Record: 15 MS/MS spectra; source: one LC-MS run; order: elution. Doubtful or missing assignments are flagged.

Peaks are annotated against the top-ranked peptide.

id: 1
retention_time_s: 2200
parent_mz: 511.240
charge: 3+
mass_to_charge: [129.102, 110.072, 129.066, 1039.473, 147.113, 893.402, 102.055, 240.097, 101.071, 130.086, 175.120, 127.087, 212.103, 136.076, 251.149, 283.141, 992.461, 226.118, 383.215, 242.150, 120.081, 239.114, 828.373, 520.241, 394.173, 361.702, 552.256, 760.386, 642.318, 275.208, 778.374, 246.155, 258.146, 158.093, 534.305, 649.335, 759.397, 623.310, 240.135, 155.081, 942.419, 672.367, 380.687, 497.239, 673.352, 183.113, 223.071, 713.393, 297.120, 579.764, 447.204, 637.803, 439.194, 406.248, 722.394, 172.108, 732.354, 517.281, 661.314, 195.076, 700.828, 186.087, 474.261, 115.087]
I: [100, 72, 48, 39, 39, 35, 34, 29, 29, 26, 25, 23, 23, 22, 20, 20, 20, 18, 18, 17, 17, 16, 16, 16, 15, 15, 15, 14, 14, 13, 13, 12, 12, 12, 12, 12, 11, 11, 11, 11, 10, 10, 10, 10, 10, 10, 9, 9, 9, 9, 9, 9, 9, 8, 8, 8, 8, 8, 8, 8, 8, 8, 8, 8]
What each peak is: 129.102 [y1-H2O], 147.113 [y1], 893.402 [y7], 102.055 [a1], 240.097 [b2-H2O], 101.071 [Imm-Q], 130.086 [y1-NH3], 283.141 [internal-QGP], 992.461 [y8], 394.173 [b4-H2O], 552.256 [y9-NH3 2+], 275.208 [y2], 778.374 [y6], 534.305 [y4], 649.335 [y5], 380.687 [y6-H2O 2+], 297.120 [b3-H2O], 447.204 [y7 2+], 637.803 [y11 2+], 406.248 [y3], 517.281 [y4-NH3]
First choice: EQGPQVDEDQMKK - 99%
Modified residues: none
Termini: one end was not made by the enzyme

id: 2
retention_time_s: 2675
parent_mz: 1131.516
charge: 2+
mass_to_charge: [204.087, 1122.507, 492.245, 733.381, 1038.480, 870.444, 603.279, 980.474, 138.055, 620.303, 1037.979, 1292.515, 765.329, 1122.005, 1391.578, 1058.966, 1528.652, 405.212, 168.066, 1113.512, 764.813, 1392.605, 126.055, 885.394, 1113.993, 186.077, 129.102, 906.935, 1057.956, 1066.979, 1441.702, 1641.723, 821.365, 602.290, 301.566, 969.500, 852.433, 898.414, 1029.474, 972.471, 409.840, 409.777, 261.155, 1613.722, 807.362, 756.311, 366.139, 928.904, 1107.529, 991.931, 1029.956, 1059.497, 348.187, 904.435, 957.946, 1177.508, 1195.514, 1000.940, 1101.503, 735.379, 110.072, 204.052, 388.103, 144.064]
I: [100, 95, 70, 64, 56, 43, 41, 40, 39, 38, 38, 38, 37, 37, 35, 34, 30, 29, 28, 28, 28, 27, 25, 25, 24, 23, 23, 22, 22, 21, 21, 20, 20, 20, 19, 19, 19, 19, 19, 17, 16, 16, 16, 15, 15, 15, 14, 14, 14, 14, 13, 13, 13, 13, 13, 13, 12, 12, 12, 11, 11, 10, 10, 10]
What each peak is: 1122.507 [precursor-NH3 2+], 492.245 [y5], 733.381 [y7], 1038.480 [y18 2+ isotope], 870.444 [y8], 603.279 [y6-NH3], 980.474 [y17 2+], 620.303 [y6], 1037.979 [y18 2+], 1292.515 [b11], 1122.005 [precursor-H2O 2+], 1391.578 [b12], 1528.652 [b13], 405.212 [y4], 764.813 [b13 2+], 885.394 [b15 2+], 129.102 [y1-H2O], 906.935 [y16 2+], 1057.956 [b19 2+], 1441.702 [y13], 1641.723 [b14], 821.365 [b14 2+], 602.290 [y6-H2O], 969.500 [y9], 852.433 [y8-H2O], 898.414 [y16-NH3 2+], 1029.474 [y18-NH3 2+], 261.155 [y2], 1613.722 [a14], 756.311 [b13-NH3 2+], 928.904 [b16 2+], 991.931 [b18-H2O 2+], 348.187 [y3], 1177.508 [b10], 1000.940 [b18 2+], 110.072 [Imm-H]
First choice: ADDFNQESNRDVHLQSGSNK as its M+1 isotope - 99%
Modified residues: none

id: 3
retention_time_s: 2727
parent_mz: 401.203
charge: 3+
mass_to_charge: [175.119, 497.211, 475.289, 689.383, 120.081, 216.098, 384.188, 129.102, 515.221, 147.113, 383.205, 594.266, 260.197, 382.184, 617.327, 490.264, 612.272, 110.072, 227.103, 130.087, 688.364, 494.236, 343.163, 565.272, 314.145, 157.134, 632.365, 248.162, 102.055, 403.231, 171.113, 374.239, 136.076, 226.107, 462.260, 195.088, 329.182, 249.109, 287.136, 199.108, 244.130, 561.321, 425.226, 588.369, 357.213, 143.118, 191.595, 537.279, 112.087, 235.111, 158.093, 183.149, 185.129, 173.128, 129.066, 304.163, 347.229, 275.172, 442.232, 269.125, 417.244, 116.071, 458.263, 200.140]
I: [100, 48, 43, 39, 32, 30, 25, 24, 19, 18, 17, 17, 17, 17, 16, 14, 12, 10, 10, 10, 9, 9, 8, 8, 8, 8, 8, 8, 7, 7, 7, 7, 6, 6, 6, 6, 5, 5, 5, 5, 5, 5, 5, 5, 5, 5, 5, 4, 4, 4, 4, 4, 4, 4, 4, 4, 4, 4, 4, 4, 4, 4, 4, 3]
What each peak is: 120.081 [Imm-F], 129.102 [y1-H2O], 147.113 [y1], 490.264 [y6], 110.072 [Imm-H], 130.087 [y1-NH3], 494.236 [b5], 565.272 [b6], 102.055 [Imm-E], 403.231 [y5], 195.088 [b2], 329.182 [y4-NH3], 537.279 [a6], 275.172 [y3], 200.140 [y2-H2O]
First choice: HGIEGAFSGAGAK - 98%
Modified residues: none
Termini: one end was not made by the enzyme

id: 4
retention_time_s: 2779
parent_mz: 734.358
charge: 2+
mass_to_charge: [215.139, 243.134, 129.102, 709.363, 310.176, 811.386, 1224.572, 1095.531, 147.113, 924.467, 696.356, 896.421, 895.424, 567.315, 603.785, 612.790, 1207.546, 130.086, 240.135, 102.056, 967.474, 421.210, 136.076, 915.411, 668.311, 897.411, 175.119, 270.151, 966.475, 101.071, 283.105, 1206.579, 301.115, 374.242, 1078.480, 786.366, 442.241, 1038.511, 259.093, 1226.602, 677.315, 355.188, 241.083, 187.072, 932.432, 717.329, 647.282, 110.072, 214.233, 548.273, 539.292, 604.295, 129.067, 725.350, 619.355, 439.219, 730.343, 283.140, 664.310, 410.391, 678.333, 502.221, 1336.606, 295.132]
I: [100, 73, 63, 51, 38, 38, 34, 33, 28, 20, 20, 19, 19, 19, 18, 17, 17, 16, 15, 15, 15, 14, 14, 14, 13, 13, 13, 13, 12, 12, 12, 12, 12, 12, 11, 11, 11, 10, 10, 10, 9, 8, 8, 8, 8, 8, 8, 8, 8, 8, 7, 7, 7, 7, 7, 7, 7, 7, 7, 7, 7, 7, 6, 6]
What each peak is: 215.139 [a2], 243.134 [b2], 129.102 [y1-H2O], 310.176 [y2], 811.386 [y6], 1224.572 [y10], 1095.531 [y9], 147.113 [y1], 924.467 [y7], 696.356 [y5], 567.315 [y4], 603.785 [y10-H2O 2+], 612.790 [y10 2+], 1207.546 [y10-NH3], 130.086 [y1-NH3], 102.056 [Imm-E], 421.210 [y3-H2O], 136.076 [Imm-Y], 668.311 [y11-H2O 2+], 283.105 [internal-EGN-H2O], 301.115 [internal-EGN], 1038.511 [y8], 259.093 [internal-EE], 677.315 [y11 2+], 241.083 [internal-EE-H2O], 187.072 [internal-EG], 548.273 [y9 2+], 439.219 [y3]
First choice: LEEGNLDEKEYK as its M+1 isotope - 99%
Modified residues: none

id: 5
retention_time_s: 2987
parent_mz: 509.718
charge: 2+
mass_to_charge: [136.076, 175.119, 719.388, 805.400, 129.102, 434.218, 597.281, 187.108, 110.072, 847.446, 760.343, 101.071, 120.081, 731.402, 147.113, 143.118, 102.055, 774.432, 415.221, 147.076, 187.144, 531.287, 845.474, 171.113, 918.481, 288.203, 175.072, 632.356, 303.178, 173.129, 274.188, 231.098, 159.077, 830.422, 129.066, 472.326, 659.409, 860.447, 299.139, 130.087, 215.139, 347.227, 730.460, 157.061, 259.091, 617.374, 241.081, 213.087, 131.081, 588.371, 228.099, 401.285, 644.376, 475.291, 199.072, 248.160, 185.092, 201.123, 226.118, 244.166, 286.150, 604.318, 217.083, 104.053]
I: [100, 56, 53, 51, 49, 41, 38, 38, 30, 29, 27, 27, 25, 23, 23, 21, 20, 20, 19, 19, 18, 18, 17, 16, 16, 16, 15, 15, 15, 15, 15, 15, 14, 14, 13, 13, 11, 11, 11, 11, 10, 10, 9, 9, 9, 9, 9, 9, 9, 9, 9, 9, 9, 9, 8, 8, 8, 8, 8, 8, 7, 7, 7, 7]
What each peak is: 136.076 [Imm-Y], 175.119 [y1], 434.218 [y3], 597.281 [y4], 760.343 [y5], 101.071 [Imm-Q], 102.055 [a1], 303.178 [y2], 231.098 [a2], 259.091 [b2], 241.081 [b2-H2O], 286.150 [y2-NH3], 104.053 [Imm-M]
First choice: EEYYMQR - 98%
Modified residues: none
Termini: one end was not made by the enzyme

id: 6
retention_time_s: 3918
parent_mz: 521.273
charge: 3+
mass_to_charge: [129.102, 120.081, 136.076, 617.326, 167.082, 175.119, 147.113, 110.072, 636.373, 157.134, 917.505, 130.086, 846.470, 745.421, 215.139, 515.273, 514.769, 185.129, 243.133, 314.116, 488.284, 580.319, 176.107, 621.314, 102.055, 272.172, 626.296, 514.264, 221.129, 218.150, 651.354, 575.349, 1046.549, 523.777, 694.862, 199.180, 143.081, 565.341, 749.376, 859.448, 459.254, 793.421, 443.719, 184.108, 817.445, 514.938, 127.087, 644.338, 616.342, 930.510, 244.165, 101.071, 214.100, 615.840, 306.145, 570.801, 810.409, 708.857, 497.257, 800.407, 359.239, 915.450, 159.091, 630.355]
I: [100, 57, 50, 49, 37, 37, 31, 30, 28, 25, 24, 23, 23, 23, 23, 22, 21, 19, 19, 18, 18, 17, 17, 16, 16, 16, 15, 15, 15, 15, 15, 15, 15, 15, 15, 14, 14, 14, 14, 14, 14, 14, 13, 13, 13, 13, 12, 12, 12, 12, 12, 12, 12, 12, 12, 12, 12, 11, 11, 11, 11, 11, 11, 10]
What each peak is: 617.326 [y5], 175.119 [y1], 917.505 [y8], 846.470 [y7], 745.421 [y6], 515.273 [precursor-H2O 3+ isotope], 514.769 [y9-H2O 2+], 314.116 [b3-NH3], 488.284 [y4], 580.319 [y10 2+], 102.055 [Imm-E], 626.296 [b6-H2O], 651.354 [y12 2+], 1046.549 [y9], 523.777 [y9 2+], 459.254 [y8 2+], 514.938 [precursor-H2O 3+], 616.342 [y11 2+ isotope], 101.071 [a1], 615.840 [y11 2+], 497.257 [b5-H2O], 359.239 [y3]
First choice: QMAALEATKEEALR as its M+1 isotope - 99%
Modified residues: none

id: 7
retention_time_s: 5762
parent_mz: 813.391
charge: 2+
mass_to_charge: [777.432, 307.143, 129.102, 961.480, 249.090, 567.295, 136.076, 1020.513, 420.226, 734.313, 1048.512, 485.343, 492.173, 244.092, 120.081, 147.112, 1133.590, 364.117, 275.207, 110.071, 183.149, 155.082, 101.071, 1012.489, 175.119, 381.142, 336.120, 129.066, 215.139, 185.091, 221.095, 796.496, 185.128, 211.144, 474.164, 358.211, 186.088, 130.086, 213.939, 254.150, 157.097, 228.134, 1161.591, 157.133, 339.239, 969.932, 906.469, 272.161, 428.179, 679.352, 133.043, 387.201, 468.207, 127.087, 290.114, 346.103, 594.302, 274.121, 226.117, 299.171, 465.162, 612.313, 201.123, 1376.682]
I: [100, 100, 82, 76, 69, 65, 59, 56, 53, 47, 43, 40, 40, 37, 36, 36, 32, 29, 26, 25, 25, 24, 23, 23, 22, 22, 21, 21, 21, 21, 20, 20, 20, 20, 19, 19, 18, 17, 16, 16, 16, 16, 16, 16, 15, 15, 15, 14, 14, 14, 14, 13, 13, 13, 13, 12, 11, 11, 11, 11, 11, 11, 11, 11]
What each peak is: 777.432 [y6], 307.143 [y2], 129.102 [y1-H2O], 249.090 [b2], 567.295 [y4], 1020.513 [y8], 420.226 [y3], 492.173 [b4], 244.092 [internal-DQ], 120.081 [Imm-F], 147.112 [y1], 1133.590 [y9], 364.117 [b3], 183.149 [internal-PI-CO], 101.071 [Imm-Q], 336.120 [a3], 185.091 [b2-CH4SO], 221.095 [a2], 211.144 [internal-PI], 474.164 [b4-H2O], 358.211 [internal-PIF], 130.086 [y1-NH3], 228.134 [internal-IN], 906.469 [y7], 428.179 [b4-CH4SO], 133.043 [Imm-C(cam)], 290.114 [y2-NH3], 346.103 [b3-H2O], 274.121 [internal-LC[+57.0215]], 1376.682 [y11]
First choice: M[+15.9949]TDQINEPIFLC[+57.0215]K as its M+1 isotope - 99%
Modified residues: oxidation on M1 and carbamidomethylation on C12

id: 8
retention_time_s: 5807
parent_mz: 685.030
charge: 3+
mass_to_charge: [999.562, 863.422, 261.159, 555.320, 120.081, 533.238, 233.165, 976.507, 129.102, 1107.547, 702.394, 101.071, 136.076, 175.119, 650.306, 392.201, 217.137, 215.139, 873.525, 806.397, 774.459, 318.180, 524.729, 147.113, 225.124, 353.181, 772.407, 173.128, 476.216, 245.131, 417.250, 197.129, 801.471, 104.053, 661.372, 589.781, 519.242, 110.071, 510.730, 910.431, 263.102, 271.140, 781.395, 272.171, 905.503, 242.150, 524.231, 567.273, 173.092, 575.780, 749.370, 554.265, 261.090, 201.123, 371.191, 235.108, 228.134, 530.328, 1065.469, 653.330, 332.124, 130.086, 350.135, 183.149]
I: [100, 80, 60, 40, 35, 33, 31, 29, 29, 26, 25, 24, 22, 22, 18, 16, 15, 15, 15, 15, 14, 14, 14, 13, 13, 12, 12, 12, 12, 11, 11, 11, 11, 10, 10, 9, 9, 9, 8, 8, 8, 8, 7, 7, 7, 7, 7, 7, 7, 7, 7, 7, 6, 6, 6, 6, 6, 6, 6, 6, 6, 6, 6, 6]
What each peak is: 261.159 [y2], 533.238 [b9 2+], 129.102 [y1-H2O], 215.139 [a2], 873.525 [y8], 774.459 [y7], 318.180 [y3], 524.729 [b9-NH3 2+], 147.113 [y1], 225.124 [b2-H2O], 476.216 [b8 2+], 417.250 [y4], 104.053 [Imm-M], 661.372 [y6], 589.781 [b10 2+], 110.071 [Imm-H], 271.140 [internal-VGN], 524.231 [b9-H2O 2+], 530.328 [y5], 1065.469 [b9], 130.086 [y1-NH3]
First choice: ELRDHADNNIVIMLVGNK as its M+2 isotope - 99%
Modified residues: none

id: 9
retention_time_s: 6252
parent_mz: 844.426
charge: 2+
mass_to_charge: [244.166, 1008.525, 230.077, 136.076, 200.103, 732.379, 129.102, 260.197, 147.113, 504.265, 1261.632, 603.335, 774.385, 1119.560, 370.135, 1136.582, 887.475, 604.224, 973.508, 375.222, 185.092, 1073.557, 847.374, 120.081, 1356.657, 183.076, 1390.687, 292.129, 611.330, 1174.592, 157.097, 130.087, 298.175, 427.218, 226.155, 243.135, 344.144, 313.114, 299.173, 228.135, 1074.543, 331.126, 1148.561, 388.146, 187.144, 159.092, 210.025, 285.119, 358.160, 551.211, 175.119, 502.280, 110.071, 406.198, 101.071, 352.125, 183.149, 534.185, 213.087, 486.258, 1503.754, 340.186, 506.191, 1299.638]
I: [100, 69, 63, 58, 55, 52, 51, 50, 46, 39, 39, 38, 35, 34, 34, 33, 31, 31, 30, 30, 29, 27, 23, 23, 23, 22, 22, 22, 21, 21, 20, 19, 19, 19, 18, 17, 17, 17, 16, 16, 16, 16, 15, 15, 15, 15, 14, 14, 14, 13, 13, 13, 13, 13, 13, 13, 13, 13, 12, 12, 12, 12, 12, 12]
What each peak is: 136.076 [Imm-Y], 1261.632 [y10], 774.385 [y6], 887.475 [y7], 185.092 [b2], 1073.557 [y8], 1390.687 [y11], 611.330 [y5], 1174.592 [y9], 157.097 [a2], 298.175 [b3], 427.218 [b4], 159.092 [Imm-W], 175.119 [y1], 110.071 [Imm-H], 1503.754 [y12], 340.186 [internal-PLE]
First choice: SPLESTWLYHEIGR - 99%
Modified residues: none
Termini: one end was not made by the enzyme

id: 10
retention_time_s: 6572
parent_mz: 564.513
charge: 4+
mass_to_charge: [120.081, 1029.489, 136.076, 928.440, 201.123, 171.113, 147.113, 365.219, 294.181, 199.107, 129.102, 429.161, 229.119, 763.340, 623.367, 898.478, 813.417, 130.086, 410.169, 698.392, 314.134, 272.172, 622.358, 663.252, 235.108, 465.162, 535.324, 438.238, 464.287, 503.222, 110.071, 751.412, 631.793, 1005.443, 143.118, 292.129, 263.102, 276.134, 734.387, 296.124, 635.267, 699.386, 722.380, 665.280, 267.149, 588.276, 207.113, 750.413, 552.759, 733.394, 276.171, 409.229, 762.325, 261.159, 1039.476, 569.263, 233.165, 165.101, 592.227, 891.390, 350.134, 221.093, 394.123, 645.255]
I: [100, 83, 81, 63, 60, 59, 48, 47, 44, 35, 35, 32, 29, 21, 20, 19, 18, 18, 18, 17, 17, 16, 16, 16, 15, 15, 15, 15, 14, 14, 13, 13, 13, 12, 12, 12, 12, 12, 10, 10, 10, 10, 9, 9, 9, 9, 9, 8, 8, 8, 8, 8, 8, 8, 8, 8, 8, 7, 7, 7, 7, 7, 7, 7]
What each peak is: 120.081 [Imm-F], 136.076 [Imm-Y], 763.340 [y6], 410.169 [b3], 272.172 [y2], 503.222 [y8 2+], 110.071 [Imm-H], 631.793 [y11 2+], 1005.443 [y8], 267.149 [a2], 588.276 [y10 2+], 552.759 [y9 2+], 409.229 [y3], 569.263 [y4], 891.390 [y7]
First choice: FFDFLSAYSAVNQGHC[+57.0215]HPR as its M+2 isotope - 99%
Modified residues: carbamidomethylation on C16

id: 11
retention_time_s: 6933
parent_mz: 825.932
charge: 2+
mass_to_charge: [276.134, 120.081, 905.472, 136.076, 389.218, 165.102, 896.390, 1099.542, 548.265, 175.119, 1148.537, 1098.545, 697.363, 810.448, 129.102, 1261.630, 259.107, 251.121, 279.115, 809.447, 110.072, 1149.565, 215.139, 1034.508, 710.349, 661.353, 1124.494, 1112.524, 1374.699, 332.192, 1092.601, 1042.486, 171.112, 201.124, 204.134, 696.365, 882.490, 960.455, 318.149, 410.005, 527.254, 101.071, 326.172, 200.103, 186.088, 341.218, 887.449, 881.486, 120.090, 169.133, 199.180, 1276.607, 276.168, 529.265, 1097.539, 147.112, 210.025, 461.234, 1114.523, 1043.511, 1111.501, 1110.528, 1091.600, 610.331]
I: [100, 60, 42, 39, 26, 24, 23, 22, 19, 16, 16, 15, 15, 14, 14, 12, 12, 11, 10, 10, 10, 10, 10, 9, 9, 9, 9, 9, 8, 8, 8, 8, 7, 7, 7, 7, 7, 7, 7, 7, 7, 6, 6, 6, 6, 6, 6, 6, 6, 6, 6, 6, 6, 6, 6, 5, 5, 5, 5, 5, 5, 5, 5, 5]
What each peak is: 276.134 [b2], 120.081 [Imm-F], 905.472 [y8], 389.218 [b3], 548.265 [y5], 1148.537 [y10], 129.102 [y1-H2O], 1261.630 [y11], 259.107 [b2-NH3], 1034.508 [y9], 661.353 [y6], 1374.699 [y12], 332.192 [y3], 201.124 [internal-LS], 204.134 [y2], 101.071 [Imm-Q], 186.088 [internal-QG], 341.218 [internal-IIN], 887.449 [y8-H2O], 147.112 [y1], 461.234 [y4]
First choice: FQIINEPFLSEQGK as its M+1 isotope - 99%
Modified residues: none

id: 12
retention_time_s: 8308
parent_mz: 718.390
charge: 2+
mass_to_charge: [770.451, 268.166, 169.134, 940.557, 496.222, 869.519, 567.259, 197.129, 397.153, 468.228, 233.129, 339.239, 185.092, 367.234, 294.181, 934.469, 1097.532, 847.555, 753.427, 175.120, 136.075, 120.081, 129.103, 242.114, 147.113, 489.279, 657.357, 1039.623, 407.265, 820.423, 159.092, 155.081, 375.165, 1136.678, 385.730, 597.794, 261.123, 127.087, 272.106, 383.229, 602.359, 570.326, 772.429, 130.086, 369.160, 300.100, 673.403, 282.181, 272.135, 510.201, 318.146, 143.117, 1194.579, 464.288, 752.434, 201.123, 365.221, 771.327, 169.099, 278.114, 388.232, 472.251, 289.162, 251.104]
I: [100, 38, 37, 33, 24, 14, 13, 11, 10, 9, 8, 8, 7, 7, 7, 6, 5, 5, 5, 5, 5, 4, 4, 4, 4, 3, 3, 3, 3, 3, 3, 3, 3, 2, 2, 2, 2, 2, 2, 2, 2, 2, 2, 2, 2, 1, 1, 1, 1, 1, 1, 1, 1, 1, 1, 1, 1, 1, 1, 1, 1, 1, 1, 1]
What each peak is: 770.451 [y7], 268.166 [internal-PVA], 169.134 [internal-VP-CO], 940.557 [y9], 496.222 [b5], 869.519 [y8], 567.259 [b6], 197.129 [internal-VP], 397.153 [b4], 468.228 [a5], 367.234 [internal-VPVA], 753.427 [y7-NH3], 175.120 [y1], 489.279 [y4], 1039.623 [y10], 1136.678 [y11], 385.730 [y7 2+], 272.106 [a3], 383.229 [internal-PALT], 602.359 [y5], 369.160 [a4], 300.100 [b3], 673.403 [y6], 282.181 [internal-PAL], 272.135 [y2-NH3], 464.288 [internal-PVAVP], 752.434 [y7-H2O], 201.123 [internal-TV], 388.232 [y3], 472.251 [y4-NH3], 289.162 [y2]
First choice: C[+39.9949]GVPVAVPALTVNR - 70%

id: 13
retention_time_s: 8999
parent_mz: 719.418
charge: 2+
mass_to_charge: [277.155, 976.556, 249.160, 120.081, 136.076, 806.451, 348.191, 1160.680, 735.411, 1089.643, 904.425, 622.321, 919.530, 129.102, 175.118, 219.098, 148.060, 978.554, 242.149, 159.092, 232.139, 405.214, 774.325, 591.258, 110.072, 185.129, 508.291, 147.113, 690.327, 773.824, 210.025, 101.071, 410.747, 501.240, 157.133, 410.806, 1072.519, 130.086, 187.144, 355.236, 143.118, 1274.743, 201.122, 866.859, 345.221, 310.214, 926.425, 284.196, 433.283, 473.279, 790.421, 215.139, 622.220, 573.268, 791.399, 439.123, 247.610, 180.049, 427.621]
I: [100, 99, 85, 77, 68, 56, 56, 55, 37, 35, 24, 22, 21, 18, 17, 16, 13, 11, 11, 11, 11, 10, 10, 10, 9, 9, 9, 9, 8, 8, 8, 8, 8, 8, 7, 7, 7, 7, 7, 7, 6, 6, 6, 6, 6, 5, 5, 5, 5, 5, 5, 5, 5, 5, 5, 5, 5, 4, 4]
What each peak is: 277.155 [b2], 976.556 [y9], 249.160 [a2], 136.076 [Imm-Y], 806.451 [y7], 348.191 [b3], 1160.680 [y11], 735.411 [y6], 1089.643 [y10], 622.321 [y5], 919.530 [y8], 175.118 [y1], 242.149 [internal-ALG], 232.139 [y2], 185.129 [internal-LA], 508.291 [y4], 157.133 [internal-LA-CO], 355.236 [internal-LALG], 345.221 [y3], 284.196 [internal-LGL]
First choice: YLALGLALNYLGR as its M+1 isotope - 99%
Modified residues: none

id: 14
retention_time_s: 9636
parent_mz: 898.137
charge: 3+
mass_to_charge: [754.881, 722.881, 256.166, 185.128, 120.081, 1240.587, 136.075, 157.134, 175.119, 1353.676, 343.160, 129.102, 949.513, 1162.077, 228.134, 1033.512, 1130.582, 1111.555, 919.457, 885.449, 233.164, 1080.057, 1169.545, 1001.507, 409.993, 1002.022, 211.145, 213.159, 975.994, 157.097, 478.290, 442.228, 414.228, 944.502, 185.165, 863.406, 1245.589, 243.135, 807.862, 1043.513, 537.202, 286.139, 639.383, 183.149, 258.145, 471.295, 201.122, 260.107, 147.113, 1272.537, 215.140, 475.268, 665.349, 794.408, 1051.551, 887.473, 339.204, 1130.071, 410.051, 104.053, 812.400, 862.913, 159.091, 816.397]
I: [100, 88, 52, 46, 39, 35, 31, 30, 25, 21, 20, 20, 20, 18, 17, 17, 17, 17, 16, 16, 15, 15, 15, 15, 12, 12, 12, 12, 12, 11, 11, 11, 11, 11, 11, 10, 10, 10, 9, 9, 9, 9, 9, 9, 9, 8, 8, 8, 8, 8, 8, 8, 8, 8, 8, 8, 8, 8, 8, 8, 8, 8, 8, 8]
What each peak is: 754.881 [y13 2+], 722.881 [y13-CH4SO 2+], 256.166 [b3], 185.128 [b2], 120.081 [Imm-F], 157.134 [a2], 175.119 [y1], 129.102 [internal-GV-CO], 949.513 [y8], 1162.077 [y21 2+], 1033.512 [y18 2+], 1111.555 [y20 2+], 919.457 [y16 2+], 975.994 [y17 2+], 157.097 [internal-GV], 478.290 [y3], 258.145 [internal-TGV], 201.122 [internal-SL], 215.140 [internal-LT], 475.268 [y8 2+], 104.053 [Imm-M], 812.400 [y14 2+], 862.913 [y15 2+]
First choice: ALALTGVDILTDPSLM[+15.9949]DAITADFRR as its M+1 isotope - 85%; alternatively ALALTGVDILTDP[+15.9949]SLMDAITADFRR as its M+1 isotope - 15%
Modified residues: oxidation on M16

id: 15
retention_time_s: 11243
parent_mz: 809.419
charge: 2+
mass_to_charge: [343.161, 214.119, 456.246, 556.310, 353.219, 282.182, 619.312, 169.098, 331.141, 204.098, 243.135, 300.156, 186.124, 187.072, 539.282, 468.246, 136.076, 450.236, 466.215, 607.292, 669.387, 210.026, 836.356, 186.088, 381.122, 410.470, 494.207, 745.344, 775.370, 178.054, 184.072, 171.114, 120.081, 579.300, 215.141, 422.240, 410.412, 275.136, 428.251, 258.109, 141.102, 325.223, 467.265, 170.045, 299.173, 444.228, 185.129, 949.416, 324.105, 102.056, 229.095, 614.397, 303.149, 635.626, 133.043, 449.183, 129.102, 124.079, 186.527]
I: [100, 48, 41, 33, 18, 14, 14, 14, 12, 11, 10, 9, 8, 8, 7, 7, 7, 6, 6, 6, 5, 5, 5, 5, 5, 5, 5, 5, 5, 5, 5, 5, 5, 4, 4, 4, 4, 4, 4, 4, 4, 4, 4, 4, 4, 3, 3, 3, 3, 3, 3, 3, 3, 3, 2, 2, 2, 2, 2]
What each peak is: 343.161 [b3], 214.119 [b2], 456.246 [b4], 556.310 [y6], 353.219 [internal-PALA], 282.182 [internal-IPA], 619.312 [b5], 169.098 [internal-PA], 331.141 [internal-C[+57.0215]GI], 204.098 [y2], 243.135 [internal-IE], 186.124 [a2], 187.072 [y2-NH3], 539.282 [y6-NH3], 136.076 [Imm-Y], 669.387 [y7], 836.356 [b7], 186.088 [y2-H2O], 381.122 [internal-YC[+57.0215]G], 494.207 [internal-IYC[+57.0215]G], 171.114 [internal-GI], 215.141 [internal-IE-CO], 275.136 [y3], 428.251 [a4], 258.109 [y3-NH3], 141.102 [internal-PA-CO], 467.265 [internal-PALAN], 299.173 [internal-LAN], 444.228 [internal-C[+57.0215]GII], 185.129 [internal-AL], 102.056 [Imm-E], 133.043 [Imm-C(cam)]
First choice: [+43.0058]-GIEIYC[+57.0215]GIIPALANA - 90%
Modified residues: carbamylation on the N-terminus and carbamidomethylation on C6

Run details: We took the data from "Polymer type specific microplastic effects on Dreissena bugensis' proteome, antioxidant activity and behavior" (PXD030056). This one is from Dreissena rostriformis bugensis. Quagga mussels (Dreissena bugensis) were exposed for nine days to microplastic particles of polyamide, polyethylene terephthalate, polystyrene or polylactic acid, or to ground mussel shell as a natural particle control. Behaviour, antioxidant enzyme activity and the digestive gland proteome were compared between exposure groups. Conditions of this sample: material: digestive gland. Enzyme: trypsin. The mass spectrometer used for acquisition was Q Exactive HF-X.